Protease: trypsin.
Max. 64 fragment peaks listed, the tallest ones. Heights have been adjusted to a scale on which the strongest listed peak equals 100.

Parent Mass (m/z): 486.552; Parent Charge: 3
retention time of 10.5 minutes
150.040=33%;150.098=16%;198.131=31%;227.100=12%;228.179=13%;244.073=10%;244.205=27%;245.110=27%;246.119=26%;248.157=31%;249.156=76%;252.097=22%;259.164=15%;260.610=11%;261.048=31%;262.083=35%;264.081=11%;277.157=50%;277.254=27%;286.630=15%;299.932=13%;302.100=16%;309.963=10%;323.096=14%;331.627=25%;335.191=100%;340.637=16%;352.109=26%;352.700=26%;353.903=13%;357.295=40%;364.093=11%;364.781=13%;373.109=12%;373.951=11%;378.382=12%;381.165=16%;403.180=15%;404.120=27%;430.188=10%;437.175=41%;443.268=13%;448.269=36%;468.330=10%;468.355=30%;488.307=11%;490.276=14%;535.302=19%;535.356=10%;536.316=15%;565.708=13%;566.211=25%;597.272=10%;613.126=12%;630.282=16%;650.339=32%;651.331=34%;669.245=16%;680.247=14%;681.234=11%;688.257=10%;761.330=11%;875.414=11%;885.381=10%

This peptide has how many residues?
Its length is 12 residues.

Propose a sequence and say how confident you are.
YIC[Carbamidomethyl]ENQDSISTK
Posterior probability: 99%
Lower-ranked matches: nothing close

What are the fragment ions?
ion	m/z
y2 +TK	248.157
y3 +S	335.191
y4 +I	448.269
y5 +S	535.302
y6 +D	650.339
b2 +YI	277.157
b3 +C[Carbamidomethyl]	437.175
y8-NH3	875.414
a2	249.156
DSIS internal	403.180
C[Carbamidomethyl]EN internal	404.120

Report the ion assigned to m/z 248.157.
The signal at m/z 248.157 corresponds to y2, namely the last 2 residues (TK), charge 1+.